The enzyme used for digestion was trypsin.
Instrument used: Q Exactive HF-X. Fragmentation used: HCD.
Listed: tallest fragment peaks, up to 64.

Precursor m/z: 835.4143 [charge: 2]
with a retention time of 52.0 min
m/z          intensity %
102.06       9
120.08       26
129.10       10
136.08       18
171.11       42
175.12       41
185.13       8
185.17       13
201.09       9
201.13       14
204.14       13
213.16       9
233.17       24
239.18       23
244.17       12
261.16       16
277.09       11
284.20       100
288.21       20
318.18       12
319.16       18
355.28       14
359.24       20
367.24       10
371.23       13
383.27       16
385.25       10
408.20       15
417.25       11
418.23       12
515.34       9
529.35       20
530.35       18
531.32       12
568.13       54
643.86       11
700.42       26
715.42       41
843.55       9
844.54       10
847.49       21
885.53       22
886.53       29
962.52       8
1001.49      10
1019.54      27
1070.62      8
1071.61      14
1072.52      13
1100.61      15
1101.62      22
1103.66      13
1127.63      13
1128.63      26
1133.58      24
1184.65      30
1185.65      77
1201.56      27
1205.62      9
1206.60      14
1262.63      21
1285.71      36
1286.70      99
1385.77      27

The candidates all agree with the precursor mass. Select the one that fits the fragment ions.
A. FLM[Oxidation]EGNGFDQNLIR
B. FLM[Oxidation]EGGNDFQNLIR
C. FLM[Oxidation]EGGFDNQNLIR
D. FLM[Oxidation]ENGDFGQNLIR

Answer: D
Matched b and y ions per candidate: 8 for A, 8 for B, 8 for C and 11 for D.

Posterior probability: 99%
Fragment assignments: immonium E 102.06 | immonium F 120.08 | y1 175.12 | a2 233.17 | b2 261.16 | y2 288.21 | b3 408.20 | y4 515.34 | y6 700.42 | y7 847.49 | y8 962.52 | y9 1019.54 | y10 1133.58 | y11 1262.63
Looks chimeric with: VAIVTGGGQGIGEGIALR (2+, m/z 834.49): b2 171.11 | b3 284.20 | y3 359.24 | b4 383.27 | y5 529.35 | y7 715.42 | y9 885.53 | y12 1127.63 | y13 1184.65 | y14 1285.71